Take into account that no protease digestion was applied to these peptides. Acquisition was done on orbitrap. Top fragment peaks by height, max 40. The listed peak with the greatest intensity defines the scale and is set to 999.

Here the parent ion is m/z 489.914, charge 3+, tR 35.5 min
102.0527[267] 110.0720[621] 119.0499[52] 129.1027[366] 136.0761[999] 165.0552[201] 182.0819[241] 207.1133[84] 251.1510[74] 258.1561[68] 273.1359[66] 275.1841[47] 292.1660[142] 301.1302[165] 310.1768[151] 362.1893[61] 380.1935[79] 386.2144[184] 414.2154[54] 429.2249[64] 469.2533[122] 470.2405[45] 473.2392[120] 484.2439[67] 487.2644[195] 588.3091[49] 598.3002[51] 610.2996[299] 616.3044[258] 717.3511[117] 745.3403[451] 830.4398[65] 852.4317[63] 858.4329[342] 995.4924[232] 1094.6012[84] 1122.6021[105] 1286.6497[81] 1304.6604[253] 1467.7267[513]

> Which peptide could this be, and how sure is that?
{"RTQTEELHYKY": 0.99}

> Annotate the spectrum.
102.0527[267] [unassigned] 110.0720[621] [imm. H] 119.0499[52] [unassigned] 129.1027[366] [unassigned] 136.0761[999] [imm. Y] 165.0552[201] [unassigned] 182.0819[241] [y1] 207.1133[84] [unassigned] 251.1510[74] [int(LH)] 258.1561[68] [b2] 273.1359[66] [int(HY-CO)] 275.1841[47] [unassigned] 292.1660[142] [y2-H2O] 301.1302[165] [int(HY)] 310.1768[151] [y2] 362.1893[61] [unassigned] 380.1935[79] [int(ELH)] 386.2144[184] [b3] 414.2154[54] [int(LHY)] 429.2249[64] [int(HYK)] 469.2533[122] [b4-H2O] 470.2405[45] [b4-NH3] 473.2392[120] [y3] 484.2439[67] [unassigned] 487.2644[195] [b4] 588.3091[49] [a5] 598.3002[51] [b5-H2O] 610.2996[299] [y4] 616.3044[258] [b5] 717.3511[117] [a6] 745.3403[451] [b6] 830.4398[65] [a7] 852.4317[63] [y6] 858.4329[342] [b7] 995.4924[232] [b8] 1094.6012[84] [unassigned] 1122.6021[105] [unassigned] 1286.6497[81] [b10] 1304.6604[253] [unassigned] 1467.7267[513] [p]

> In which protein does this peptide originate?
Zinc finger protein 322 (ZNF322, Q6U7Q0), residues 343 to 353.

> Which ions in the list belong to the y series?
y1, y2, y3, y4 and y6.